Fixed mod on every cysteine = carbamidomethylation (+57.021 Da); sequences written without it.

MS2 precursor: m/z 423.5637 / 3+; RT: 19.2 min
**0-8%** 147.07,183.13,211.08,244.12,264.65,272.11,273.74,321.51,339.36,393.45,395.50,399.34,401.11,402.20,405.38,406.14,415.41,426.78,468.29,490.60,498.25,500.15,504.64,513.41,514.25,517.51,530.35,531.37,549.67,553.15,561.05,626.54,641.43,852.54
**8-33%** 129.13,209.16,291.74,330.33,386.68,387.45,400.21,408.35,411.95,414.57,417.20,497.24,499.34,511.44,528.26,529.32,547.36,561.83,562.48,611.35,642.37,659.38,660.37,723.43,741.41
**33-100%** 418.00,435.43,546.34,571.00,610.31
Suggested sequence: (-17.03)-QCKPLLERNK (high)
Error: -1.1 ppm; Explained intensity: 53%; Measured neutral mass: 1267.669 Da; Order taken from the database: Q1-C2, R8-N9
Assigned peaks:
129.13 y1-18
147.07 y1
209.16 y3^2+
272.11 b2
273.74 y4^2+
330.33 y5^2+
386.68 y6^2+ or y9^3+
400.21 b3
417.20 y3
435.43 y7^2+
497.24 b4
498.25 b4 isotope
499.34 y8^2+
528.26 y4-18
529.32 y4-17
530.35 y4-17 isotope
546.34 y4
547.36 y4 isotope
561.83 b9^2+
610.31 b5
611.35 b5 isotope
641.43 y5-18
642.37 y5-17
659.38 y5
660.37 y5 isotope
723.43 b6

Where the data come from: Sample conditions: run type: standard; material: synthetic tryptic peptide pool. Run on Orbitrap Fusion ETD, fragmented with CID. Fragments were measured at unit resolution, so match them within 0.5 m/z. The sample consists of synthetic peptides.